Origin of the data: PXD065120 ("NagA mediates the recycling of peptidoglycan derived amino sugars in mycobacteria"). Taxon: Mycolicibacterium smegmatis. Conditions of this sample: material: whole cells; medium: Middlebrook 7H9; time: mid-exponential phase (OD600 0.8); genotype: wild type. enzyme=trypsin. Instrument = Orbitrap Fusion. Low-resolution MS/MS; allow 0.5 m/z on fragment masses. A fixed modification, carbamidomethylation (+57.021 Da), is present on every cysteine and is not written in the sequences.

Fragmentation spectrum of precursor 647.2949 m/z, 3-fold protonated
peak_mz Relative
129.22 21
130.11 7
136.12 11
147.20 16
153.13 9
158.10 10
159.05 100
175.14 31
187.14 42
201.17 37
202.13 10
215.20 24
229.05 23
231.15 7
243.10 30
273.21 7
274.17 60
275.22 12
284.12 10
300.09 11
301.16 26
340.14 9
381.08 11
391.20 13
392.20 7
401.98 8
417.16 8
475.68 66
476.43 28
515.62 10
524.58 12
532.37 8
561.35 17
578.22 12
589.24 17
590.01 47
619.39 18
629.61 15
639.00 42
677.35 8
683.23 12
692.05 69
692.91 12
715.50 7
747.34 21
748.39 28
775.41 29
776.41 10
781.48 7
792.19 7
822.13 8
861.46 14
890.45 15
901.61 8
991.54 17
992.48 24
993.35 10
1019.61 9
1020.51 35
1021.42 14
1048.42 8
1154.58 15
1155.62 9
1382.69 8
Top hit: SVLEEPMYTDGEGDRNK [firm, 99%]
Modifications: none
Precursor error: -0.0 ppm
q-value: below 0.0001
Organism: Mycolicibacterium smegmatis
Neutral mass: 1938.863 Da
Stretches of unproven order: S1-V2, P6-M7, G11-E12, R15-N16
Peaks accounted for:
129.22 → y1-H2O
136.12 → imm. Y
147.20 → y1
159.05 → a2
187.14 → b2
215.20 → b4++
243.10 → y2-H2O
300.09 → b3
417.16 → y3
475.68 → b8++
532.37 → y4
578.22 → y10++
589.24 → y5
692.05 → y12++
747.34 → y13-H2O++
775.41 → y7
776.41 → y7 isotope
890.45 → y8
991.54 → y9
1154.58 → y10
1155.62 → y10 isotope
1382.69 → y12